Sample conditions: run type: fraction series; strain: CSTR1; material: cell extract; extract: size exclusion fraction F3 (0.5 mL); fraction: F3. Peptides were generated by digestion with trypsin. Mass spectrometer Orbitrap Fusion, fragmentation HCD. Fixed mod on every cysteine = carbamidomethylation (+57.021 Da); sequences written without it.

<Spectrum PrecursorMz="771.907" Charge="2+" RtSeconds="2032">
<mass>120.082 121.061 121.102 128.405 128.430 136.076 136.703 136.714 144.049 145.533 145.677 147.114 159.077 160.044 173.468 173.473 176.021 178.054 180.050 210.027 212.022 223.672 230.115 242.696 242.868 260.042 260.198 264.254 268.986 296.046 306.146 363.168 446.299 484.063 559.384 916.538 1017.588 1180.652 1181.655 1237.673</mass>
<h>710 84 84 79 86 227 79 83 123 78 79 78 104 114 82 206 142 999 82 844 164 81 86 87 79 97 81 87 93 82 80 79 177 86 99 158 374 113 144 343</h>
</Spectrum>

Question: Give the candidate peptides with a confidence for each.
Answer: TGFGYTDELLSVLK (0.99)

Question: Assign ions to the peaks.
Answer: {"147.114": "y1", "260.198": "y2", "446.299": "y4", "559.384": "y5", "916.538": "y8", "1017.588": "y9", "1180.652": "y10", "1237.673": "y11", "159.077": "b2", "306.146": "b3", "363.168": "b4", "120.082": "imm F", "136.076": "imm Y", "1181.655": "y10 isotope"}

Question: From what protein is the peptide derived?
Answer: HD-GYP domain-containing protein (KsCSTR_49150, Q1PVI3, Kuenenia stuttgartiensis), residues 327 to 340.

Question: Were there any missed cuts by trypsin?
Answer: The peptide contains none.

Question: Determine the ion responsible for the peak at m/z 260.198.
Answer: What appears at m/z 260.198 is y2, namely the last 2 residues (LK), charge 1+.

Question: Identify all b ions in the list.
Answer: b2, b3 and b4.